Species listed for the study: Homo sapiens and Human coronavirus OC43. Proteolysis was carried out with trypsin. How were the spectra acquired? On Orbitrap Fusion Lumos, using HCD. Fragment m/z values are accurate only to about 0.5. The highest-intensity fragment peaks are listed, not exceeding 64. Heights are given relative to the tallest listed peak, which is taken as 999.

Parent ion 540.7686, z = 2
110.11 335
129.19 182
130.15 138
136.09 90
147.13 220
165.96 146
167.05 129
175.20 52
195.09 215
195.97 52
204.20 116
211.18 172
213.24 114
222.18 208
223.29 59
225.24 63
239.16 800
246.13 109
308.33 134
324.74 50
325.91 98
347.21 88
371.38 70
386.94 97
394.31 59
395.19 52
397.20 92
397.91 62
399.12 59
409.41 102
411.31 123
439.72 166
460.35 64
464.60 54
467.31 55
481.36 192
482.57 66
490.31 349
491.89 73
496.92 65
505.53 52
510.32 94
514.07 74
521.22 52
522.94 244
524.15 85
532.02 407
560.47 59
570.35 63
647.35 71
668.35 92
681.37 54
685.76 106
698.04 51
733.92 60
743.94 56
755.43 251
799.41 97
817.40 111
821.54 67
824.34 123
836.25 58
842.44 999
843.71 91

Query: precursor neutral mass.
It comes to 1079.523 Da, via (m/z − 1.00728) × 2.

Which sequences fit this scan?
#1 THSSFSSTVK [high, 99%]

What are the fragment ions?
y(1) +K	147.13
y(2) +V	246.13
y(3) +T	347.21
y(5) +SS	521.22
y(6) +F	668.35
y(7) +S	755.43
y(8) +S	842.44
y(9)++ +H	490.31
b(2) +TH	239.16
b(6)	647.35
y(1)-H2O	129.19
b(8)-H2O	817.40
a(2)	211.18
parent-H2O++	532.02
immonium H	110.11